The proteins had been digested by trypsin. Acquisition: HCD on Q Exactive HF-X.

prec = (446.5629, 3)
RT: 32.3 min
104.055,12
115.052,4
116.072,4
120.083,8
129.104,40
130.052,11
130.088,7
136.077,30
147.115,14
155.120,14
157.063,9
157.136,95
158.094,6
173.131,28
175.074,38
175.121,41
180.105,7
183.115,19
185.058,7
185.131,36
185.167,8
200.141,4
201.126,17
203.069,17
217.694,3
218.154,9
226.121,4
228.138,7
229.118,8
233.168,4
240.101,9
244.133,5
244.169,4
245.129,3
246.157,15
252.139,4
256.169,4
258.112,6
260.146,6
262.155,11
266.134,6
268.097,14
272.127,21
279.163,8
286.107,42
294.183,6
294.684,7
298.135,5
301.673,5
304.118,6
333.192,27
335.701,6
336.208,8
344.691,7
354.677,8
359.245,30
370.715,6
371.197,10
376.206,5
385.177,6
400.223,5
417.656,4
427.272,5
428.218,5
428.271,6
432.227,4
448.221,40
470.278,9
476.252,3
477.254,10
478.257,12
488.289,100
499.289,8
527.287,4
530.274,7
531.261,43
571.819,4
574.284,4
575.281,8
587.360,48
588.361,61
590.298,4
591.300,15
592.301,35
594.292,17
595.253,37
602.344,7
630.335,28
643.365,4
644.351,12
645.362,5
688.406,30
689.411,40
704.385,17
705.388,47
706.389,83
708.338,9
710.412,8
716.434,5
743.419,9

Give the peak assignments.
175.121 (y1) | 262.155 (y2) | 333.192 (y3) | 448.221 (y4) | 595.253 (y5) | 298.135 (y5(2+)) | 708.338 (y6) | 354.677 (y6(2+)) | 260.146 (b2) | 531.261 (b5) | 266.134 (b5(2+)) | 630.335 (b6) | 743.419 (b7) | 158.094 (y1-NH3) | 245.129 (y2-NH3) | 602.344 (a6) | 104.055 (imm M)

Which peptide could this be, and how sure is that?
MKDGVVIM[Oxidation]N[Deamidated]ASR, 0.99

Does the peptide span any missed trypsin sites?
Missed after K2; count 1.